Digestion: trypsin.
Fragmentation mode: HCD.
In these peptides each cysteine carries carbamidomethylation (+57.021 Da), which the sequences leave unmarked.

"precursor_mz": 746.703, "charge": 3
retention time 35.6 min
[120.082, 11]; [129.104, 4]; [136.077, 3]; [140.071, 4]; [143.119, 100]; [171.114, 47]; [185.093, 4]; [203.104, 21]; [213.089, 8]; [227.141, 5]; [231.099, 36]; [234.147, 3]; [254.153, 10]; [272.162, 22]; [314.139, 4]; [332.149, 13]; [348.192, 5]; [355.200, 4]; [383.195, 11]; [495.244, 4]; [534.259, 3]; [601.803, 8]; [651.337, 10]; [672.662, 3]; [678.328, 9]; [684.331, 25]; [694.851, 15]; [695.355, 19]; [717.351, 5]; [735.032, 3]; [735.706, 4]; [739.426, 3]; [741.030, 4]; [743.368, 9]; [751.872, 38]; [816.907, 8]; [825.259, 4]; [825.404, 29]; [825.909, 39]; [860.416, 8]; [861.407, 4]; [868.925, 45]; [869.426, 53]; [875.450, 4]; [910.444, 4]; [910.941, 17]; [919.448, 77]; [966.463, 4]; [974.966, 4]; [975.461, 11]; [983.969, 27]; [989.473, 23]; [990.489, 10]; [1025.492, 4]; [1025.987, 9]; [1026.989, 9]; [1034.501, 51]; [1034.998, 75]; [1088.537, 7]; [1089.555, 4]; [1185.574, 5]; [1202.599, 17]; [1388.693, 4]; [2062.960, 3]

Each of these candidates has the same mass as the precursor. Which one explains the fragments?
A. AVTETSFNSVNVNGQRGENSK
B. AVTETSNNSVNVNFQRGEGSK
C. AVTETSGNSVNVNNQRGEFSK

Candidate A.

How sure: 0.99
Labelled peaks:
mz,ion
143.119,a(2)
919.448,y(17)(2+)
1034.998,y(19)(2+) 13C
869.426,y(16)(2+) 13C
1034.501,y(19)(2+)
171.114,b(2)
868.925,y(16)(2+)
825.909,y(15)(2+) 13C
751.872,y(14)(2+)
231.099,internal TE
825.404,y(15)(2+)
983.969,y(18)(2+)
989.473,y(9)
272.162,b(3)
203.104,internal TE-CO
695.355,y(13)(2+) 13C
1202.599,y(11)
910.941,y(17)-NH3(2+)
694.851,y(13)(2+)
332.149,internal TET
120.082,F immonium
975.461,y(18)-NH3(2+)
383.195,b(4)-H2O
651.337,y(12)(2+)
254.153,b(3)-H2O
1025.987,y(19)-NH3(2+)
743.368,y(14)-NH3(2+)
601.803,y(11)(2+)
213.089,internal TE-H2O
816.907,y(15)-NH3(2+)
860.416,y(16)-NH3(2+)
1088.537,y(10)
1185.574,y(11)-NH3
348.192,y(3)
495.244,y(9)(2+)
741.030,precursor-NH3(3+)
1025.492,y(19)-H2O(2+)
974.966,y(18)-H2O(2+)
129.104,y(1)-H2O
875.450,y(8)
910.444,y(17)-H2O(2+)
1388.693,y(13)
314.139,internal TET-H2O
234.147,y(2)
534.259,y(5)